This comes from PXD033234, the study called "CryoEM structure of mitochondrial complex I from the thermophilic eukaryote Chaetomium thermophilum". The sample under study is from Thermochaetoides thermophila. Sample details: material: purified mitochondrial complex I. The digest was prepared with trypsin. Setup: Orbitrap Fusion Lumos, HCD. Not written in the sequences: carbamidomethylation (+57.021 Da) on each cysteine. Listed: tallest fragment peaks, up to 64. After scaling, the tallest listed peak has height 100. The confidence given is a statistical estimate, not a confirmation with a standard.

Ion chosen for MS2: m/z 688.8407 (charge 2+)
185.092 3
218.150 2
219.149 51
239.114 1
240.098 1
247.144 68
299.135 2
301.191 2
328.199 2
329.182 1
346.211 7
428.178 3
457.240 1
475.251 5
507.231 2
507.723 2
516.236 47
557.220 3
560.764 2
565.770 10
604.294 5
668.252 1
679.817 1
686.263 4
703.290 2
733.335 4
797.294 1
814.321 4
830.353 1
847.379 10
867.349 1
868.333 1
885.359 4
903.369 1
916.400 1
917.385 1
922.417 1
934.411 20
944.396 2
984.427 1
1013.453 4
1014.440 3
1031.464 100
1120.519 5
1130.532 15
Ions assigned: 218.15 y2; 475.25 y4; 604.29 y5; 733.34 y6; 847.38 y7; 934.41 y8; 516.24 y9^2; 1130.53 y10; 565.77 y10^2; 247.14 b2; 346.21 b3; 1031.46 b9; 329.18 y3-17; 457.24 y4-18; 830.35 y7-17; 916.40 y8-18; 917.39 y8-17; 507.23 y9-18^2; 507.72 y9-17^2; 328.20 b3-18; 1013.45 b9-18; 1014.44 b9-17; 219.15 a2; 185.09 internal PS; 299.14 internal PSN; 428.18 internal PSNE; 557.22 internal PSNEE; 686.26 internal PSNEEE
Candidates:
* FVVPSNEEEQAK	0.99
Calculated mass: 1375.6620 Da; Bonds covered: 9 of 11